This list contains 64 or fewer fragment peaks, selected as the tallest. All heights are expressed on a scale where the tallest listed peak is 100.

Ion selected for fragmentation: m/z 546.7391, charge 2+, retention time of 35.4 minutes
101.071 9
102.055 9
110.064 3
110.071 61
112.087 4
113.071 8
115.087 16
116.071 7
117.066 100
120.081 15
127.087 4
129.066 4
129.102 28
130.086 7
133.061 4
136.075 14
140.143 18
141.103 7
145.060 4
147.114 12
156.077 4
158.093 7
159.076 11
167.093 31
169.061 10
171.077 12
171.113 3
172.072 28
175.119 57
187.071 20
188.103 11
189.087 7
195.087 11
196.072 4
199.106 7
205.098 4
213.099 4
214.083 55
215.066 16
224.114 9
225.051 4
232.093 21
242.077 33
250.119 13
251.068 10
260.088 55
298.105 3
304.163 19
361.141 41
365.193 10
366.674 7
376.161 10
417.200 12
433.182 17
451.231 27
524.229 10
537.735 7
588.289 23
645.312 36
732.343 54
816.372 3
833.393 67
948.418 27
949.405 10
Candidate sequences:
1. [Carbamidomethyl]-SDTSGHFER, probability 90%
Formula: C44H65N15O18
Mass error: +0.4 ppm
Bonds covered: 8 of 8
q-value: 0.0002
From protein: Annexin A7 (ANXA7, P20073)
Residues: 313-321
Organism: Homo sapiens
Precursor neutral mass: 1091.464 Da
Peak labels:
101.071 9 ?
102.055 9 imm. E
110.064 3 ?
110.071 61 imm. H
112.087 4 imm. R-NH3
113.071 8 ?
115.087 16 ?
116.071 7 ?
117.066 100 a(1)
120.081 15 imm. F
127.087 4 ?
129.066 4 ?
129.102 28 ?
130.086 7 ?
133.061 4 ?
136.075 14 ?
140.143 18 ?
141.103 7 ?
145.060 4 b(1)
147.114 12 ?
156.077 4 ?
158.093 7 y(1)-NH3
159.076 11 ?
167.093 31 internal GH-CO
169.061 10 ?
171.077 12 internal TS-H2O
171.113 3 ?
172.072 28 ?
175.119 57 y(1)
187.071 20 ?
188.103 11 ?
189.087 7 internal TS
195.087 11 internal GH
196.072 4 ?
199.106 7 ?
205.098 4 ?
213.099 4 ?
214.083 55 ?
215.066 16 ?
224.114 9 ?
225.051 4 ?
232.093 21 a(2)
242.077 33 b(2)-H2O
250.119 13 ?
251.068 10 ?
260.088 55 b(2)
298.105 3 ?
304.163 19 y(2)
361.141 41 ?
365.193 10 ?
366.674 7 y(6)++
376.161 10 ?
417.200 12 y(7)++
433.182 17 ?
451.231 27 y(3)
524.229 10 ?
537.735 7 p-H2O++
588.289 23 y(4)
645.312 36 y(5)
732.343 54 y(6)
816.372 3 y(7)-NH3
833.393 67 y(7)
948.418 27 y(8)
949.405 10 ?

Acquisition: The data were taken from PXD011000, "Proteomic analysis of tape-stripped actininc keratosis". The sample was taken from Homo sapiens. Experimental condition: material: skin stratum corneum (tape strip); clinical group: actinic keratosis lesion. Cleavage enzyme: trypsin. The mass spectrometer used was Q Exactive, with HCD as the fragmentation method.